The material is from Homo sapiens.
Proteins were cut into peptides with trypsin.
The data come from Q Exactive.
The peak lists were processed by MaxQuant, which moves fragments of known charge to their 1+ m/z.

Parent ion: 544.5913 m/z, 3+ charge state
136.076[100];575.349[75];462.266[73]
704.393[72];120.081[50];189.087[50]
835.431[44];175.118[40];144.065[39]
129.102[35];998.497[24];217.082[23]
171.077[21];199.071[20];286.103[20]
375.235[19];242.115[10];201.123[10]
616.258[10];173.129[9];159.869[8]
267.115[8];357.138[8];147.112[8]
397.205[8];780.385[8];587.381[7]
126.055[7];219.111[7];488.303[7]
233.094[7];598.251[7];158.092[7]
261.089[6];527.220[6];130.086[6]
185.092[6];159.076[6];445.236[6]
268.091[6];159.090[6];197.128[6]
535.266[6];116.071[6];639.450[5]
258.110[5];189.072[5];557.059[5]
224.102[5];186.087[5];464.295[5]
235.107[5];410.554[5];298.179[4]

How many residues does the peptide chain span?
The peptide is 15 residues long.

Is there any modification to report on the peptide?
No modifications to list.

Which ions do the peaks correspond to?
y(1)+ 175.118
y(3)+ 375.235
y(4)+ 462.266
y(5)+ 575.349
y(6)+ 704.393
y(7)+ 835.431
y(8)+ 998.497
y(9)++ 535.266
b(2)+ 217.082
y(1)-NH3+ 158.092
y(4)-NH3+ 445.236
b(2)-H2O+ 199.071
b(3)-H2O+ 286.103
b(4)-H2O+ 357.138
b(7)-H2O+ 616.258
a(2)+ 189.087
int. SA 159.076
int. LS-CO 173.129
int. LS 201.123
int. ME-CO 233.094
int. AY 235.107
int. ME 261.089
imm. Y 136.076

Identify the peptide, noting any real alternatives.
1. DTSASTAYMELSSLR (99%)

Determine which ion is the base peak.
m/z 136.076: imm. Y, the immonium ion of tyrosine.

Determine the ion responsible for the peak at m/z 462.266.
Identity of m/z 462.266: y(4)+ - the last 4 residues (SSLR), charge 1+.